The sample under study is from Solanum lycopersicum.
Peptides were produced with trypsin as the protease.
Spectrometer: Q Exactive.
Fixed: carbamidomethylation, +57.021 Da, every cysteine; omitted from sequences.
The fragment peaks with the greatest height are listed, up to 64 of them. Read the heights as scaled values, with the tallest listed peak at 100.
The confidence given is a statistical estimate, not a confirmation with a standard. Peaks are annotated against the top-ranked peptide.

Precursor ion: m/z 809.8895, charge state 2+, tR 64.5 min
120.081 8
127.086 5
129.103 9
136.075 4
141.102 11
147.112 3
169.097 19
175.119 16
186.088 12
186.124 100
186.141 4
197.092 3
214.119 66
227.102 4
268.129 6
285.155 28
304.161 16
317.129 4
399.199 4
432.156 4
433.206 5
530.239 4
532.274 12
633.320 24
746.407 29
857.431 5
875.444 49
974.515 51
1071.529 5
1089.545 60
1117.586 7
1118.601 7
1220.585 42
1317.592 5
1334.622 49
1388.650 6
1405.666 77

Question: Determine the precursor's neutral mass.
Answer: Using (m/z − 1.00728) × 2, the mass is 1617.764 Da.

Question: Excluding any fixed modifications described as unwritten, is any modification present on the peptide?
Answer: No, none to report.

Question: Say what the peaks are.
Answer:
175.119	y1
304.161	y2
433.206	y3
532.274	y4
633.320	y5
746.407	y6
875.444	y7
974.515	y8
1089.545	y9
1220.585	y10
1334.622	y11
1405.666	y12
214.119	b2
285.155	b3
399.199	b4
530.239	b5
857.431	y7-H2O
1071.529	y9-H2O
1317.592	y11-NH3
1388.650	y12-NH3
197.092	b2-NH3
268.129	b3-NH3
186.124	a2
186.088	int(AN)
317.129	int(ANM)
432.156	int(ANMD)

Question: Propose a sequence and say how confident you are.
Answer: NVANMDVELTVEER (very strong)

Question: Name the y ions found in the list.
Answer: y1, y2, y3, y4, y5, y6, y7, y8, y9, y10, y11 and y12.

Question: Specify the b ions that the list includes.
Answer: b2, b3, b4 and b5.

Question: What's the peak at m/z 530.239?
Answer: Peak at m/z 530.239, assigned b5: the first 5 residues (NVANM), charge 1+.

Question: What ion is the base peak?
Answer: Ion a2 is the peak at m/z 186.124: the first 2 residues (NV), charge 1+, minus CO.